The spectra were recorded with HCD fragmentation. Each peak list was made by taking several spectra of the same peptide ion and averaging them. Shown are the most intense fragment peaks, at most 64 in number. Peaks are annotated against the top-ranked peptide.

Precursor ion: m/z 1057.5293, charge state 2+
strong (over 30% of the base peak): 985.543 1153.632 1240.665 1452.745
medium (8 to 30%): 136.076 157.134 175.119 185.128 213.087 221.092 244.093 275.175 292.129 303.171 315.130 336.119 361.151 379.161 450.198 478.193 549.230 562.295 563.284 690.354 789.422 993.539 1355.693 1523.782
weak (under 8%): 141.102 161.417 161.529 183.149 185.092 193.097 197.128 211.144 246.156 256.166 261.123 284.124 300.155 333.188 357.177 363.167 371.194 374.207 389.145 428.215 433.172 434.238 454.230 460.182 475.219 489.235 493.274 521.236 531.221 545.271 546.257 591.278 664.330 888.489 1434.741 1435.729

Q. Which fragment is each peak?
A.
136.076	immonium Y
157.134	a2
175.119	y1
185.092	SP internal
185.128	b2
193.097	GY-28 internal
197.128	PV internal
213.087	PD internal
221.092	GY internal
244.093	ADG internal
246.156	y2
256.166	b3
284.124	APD internal
292.129	GYA internal
300.155	IAD internal
333.188	y3
336.119	DGY internal
357.177	IADG internal
371.194	b4
428.215	b5
434.238	y4
545.271	y5-17
562.295	y5
563.284	a6
591.278	b6
690.354	y6
789.422	y7
888.489	y8
985.543	y9
1153.632	y11
1240.665	y12
1355.693	y13
1434.741	y14-18
1435.729	y14-17
1452.745	y14
1523.782	y15

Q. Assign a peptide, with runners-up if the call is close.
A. AIADGYAPDSPAPVVQQTSAR [99%]

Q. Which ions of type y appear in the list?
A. y1, y2, y3, y4, y5, y6, y7, y8, y9, y11, y12, y13, y14 and y15.

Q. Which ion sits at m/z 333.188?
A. The peak at m/z 333.188 is assigned to y3, which represents the last 3 residues (SAR), charge 1+.